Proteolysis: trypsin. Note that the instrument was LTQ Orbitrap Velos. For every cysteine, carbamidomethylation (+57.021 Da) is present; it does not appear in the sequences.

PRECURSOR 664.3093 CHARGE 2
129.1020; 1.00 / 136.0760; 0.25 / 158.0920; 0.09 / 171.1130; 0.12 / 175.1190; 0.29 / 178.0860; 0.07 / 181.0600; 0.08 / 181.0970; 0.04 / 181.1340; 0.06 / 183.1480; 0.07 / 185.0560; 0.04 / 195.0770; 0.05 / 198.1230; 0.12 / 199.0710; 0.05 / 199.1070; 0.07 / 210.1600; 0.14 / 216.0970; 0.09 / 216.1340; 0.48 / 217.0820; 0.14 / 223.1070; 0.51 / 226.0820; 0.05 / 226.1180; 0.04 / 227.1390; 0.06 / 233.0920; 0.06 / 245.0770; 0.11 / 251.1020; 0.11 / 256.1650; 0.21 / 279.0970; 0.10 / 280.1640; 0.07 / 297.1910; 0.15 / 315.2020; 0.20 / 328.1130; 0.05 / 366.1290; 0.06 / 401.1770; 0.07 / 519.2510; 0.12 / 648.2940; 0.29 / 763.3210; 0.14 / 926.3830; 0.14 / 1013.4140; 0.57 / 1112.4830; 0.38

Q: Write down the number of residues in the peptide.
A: It has 11 residues.

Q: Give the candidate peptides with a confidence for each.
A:
1) SKVSYDETNER, 99%

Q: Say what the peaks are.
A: 1013.4140: y8+; 223.1070: internal SY-CO; 216.1340: b2+; 1112.4830: y9+; 648.2940: y5+; 175.1190: y1+; 136.0760: imm(Y); 315.2020: b3+; 297.1910: b3-H2O+; 763.3210: y6+; 926.3830: y7+; 217.0820: internal DE-CO; 519.2510: y4+; 198.1230: b2-H2O+; 245.0770: internal DE; 251.1020: internal SY; 279.0970: internal YD; 158.0920: y1-NH3+; 216.0970: internal TN; 401.1770: y3-NH3+; 199.1070: b2-NH3+; 233.0920: internal SY-H2O; 366.1290: internal SYD

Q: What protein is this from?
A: Mammalian ependymin-related protein 1 (MGAL_10B074171, A0A8B6D8H6), residues 44 to 54.